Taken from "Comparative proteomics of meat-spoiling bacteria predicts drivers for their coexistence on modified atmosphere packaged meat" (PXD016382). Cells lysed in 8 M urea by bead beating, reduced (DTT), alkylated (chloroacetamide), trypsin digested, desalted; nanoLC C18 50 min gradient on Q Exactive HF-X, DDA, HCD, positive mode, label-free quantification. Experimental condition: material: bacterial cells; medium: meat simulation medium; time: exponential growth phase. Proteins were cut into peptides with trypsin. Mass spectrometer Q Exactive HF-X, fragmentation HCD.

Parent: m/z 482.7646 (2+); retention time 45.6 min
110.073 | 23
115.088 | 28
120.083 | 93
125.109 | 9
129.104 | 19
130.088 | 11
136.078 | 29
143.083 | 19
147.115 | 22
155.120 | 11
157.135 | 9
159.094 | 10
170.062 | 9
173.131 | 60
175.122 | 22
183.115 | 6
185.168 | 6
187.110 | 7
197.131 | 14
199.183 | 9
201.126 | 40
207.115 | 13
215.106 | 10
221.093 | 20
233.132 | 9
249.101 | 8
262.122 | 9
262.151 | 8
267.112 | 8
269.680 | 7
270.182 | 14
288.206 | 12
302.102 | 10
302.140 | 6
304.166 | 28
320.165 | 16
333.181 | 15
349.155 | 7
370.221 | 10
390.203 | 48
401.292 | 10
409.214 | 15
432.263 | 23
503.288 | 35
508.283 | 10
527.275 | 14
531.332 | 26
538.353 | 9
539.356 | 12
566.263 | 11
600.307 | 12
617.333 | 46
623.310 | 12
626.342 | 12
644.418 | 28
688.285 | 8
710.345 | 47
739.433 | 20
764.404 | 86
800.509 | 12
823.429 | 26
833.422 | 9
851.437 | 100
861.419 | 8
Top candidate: LSFNLGGEK, 99%
Mods: none
Monoisotopic mass: 963.5025 Da
Precursor mass error: +12.5 ppm
Share of listed intensity explained: 47%
Cleavages seen: 7 of 8
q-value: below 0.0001
Observed mass: 963.515 Da
Order not fixed by the main ion series: G7-E8
Marked peaks: 120.083 immonium F, 129.104 y1-H2O, 130.088 y1-NH3, 147.115 y1, 173.131 a2, 183.115 b2-H2O, 201.126 b2, 262.122 int(FN), 333.181 y3, 349.155 int(SFN), 390.203 y4, 503.288 y5, 600.307 y6-NH3, 617.333 y6, 764.404 y7, 833.422 y8-H2O, 851.437 y8
Another precursor seems to contribute: YGVLVGSIR [z=2] - 175.122 y1, 221.093 b2, 288.206 y2, 320.165 b3, 432.263 y4, 531.332 y5, 644.418 y6, 800.509 y8